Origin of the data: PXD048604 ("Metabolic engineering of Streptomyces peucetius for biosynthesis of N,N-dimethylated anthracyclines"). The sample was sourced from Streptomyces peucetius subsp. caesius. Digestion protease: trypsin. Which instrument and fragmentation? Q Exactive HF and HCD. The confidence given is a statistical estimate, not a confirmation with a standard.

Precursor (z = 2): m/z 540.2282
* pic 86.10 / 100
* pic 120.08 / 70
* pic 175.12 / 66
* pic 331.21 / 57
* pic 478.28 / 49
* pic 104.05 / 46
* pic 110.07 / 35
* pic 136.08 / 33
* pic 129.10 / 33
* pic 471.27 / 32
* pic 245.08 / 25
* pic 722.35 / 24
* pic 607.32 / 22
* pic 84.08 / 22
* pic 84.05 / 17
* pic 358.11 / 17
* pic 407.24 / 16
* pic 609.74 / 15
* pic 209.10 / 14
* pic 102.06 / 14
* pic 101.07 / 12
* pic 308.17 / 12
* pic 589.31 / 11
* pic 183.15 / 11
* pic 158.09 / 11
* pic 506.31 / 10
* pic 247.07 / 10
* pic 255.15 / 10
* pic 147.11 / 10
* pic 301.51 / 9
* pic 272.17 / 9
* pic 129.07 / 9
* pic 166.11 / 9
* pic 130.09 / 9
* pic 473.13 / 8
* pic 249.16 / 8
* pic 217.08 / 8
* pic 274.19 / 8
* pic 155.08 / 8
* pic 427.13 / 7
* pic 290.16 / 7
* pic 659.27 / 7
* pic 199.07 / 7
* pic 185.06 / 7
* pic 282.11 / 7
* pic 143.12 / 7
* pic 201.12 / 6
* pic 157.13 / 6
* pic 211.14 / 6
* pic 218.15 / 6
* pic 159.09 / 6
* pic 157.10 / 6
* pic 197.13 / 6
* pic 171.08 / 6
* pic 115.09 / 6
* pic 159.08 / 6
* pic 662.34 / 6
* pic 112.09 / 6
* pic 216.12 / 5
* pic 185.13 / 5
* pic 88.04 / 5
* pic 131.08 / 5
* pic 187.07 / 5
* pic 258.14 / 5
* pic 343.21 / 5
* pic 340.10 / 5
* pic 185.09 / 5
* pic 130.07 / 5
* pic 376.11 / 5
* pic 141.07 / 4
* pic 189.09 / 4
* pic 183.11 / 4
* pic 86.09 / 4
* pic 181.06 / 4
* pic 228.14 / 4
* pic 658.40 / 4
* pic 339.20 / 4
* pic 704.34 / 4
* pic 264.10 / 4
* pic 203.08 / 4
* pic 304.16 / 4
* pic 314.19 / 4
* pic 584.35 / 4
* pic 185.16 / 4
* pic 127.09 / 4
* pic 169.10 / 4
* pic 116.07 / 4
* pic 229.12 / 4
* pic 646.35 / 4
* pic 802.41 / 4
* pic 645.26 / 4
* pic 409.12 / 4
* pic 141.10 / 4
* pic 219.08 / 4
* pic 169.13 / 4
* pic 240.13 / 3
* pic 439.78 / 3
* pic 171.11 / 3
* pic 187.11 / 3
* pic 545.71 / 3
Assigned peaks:
- 175.12: y1 +R
- 274.19: y2 +V
- 331.21: y3 +G
- 478.28: y4 +F
- 607.32: y5 +E
- 304.16: y5++
- 722.35: y6 +D
- 358.11: b3 +[Gln->pyro-Glu]-QDM
- 473.13: b4 +D
- 158.09: y1-NH3
- 314.19: y3-NH3
- 589.31: y5-H2O
- 704.34: y6-H2O
- 340.10: b3-H2O
- 84.05: a1
- 199.07: a2
- 376.11: int MDE
- 88.04: D immonium
- 101.07: Q immonium
- 102.06: E immonium
- 104.05: M immonium
- 112.09: R-NH3 immonium
- 120.08: F immonium
Match: [Gln->pyro-Glu]-QDMDEFGVR (almost certain)
Molecular formula: C45H66N12O17S
Neutral mass: 1078.442 Da
Residues whose order the peaks leave open: Q1-M3